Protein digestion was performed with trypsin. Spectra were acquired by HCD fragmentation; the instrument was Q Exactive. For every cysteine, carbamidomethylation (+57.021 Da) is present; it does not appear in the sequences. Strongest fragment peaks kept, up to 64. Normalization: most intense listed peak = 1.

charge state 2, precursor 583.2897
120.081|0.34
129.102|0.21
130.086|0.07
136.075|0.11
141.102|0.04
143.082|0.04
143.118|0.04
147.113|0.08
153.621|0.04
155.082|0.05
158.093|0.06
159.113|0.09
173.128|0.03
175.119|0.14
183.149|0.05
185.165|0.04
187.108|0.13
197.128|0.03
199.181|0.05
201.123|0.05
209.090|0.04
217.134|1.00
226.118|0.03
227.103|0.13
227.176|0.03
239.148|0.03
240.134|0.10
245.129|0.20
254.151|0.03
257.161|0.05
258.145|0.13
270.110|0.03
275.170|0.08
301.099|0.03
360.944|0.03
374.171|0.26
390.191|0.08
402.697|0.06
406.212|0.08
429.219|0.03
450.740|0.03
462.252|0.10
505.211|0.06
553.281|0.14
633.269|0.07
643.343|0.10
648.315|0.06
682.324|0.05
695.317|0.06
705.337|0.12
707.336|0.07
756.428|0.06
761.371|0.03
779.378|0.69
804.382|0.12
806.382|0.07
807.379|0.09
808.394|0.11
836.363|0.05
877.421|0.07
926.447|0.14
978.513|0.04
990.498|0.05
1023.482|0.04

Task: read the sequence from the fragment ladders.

For precursor m/z 583.2897 and charge 2+: neutral mass 1164.565 Da.

y series, read from the C-terminus, beginning at water plus a proton (19.018):
y1 147.113: +128.095 = K
y2 275.170: +128.057 = Q
y3 406.212: +131.042 = M
y4 553.281: +147.069 = F
y5 682.324: +129.043 = E
y6 779.378: +97.054 = P
y7 926.447: +147.069 = F
Taking the last y ion from MH+ leaves 239.13 = an open gap

In the b series, reading runs from the N-terminus and begins at a proton (1.007):
b2 143.082: +142.075 = a gap consistent with A + A
b3 240.134: +97.052 = P

From these steps alone: [142.075 Da]PFPEFMQK.

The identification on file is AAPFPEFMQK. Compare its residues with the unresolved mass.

142.075 = AA (calculated 142.074)
Its calculated mass is 1164.564 Da, and the precursor gives 1164.565.

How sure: firm
Fragment ions: 147.113 (y(1) +K), 275.170 (y(2) +Q), 406.212 (y(3) +M), 553.281 (y(4) +F), 682.324 (y(5) +E), 779.378 (y(6) +P), 390.191 (y(6)^2+), 926.447 (y(7) +F), 143.082 (b(2) +AA), 240.134 (b(3) +P), 129.102 (y(1)-H2O), 130.086 (y(1)-NH3), 257.161 (y(2)-H2O), 258.145 (y(2)-NH3), 761.371 (y(6)-H2O), 374.171 (int. FPE), 505.211 (int. PEFM), 633.269 (int. PEFMQ), 120.081 (immonium F)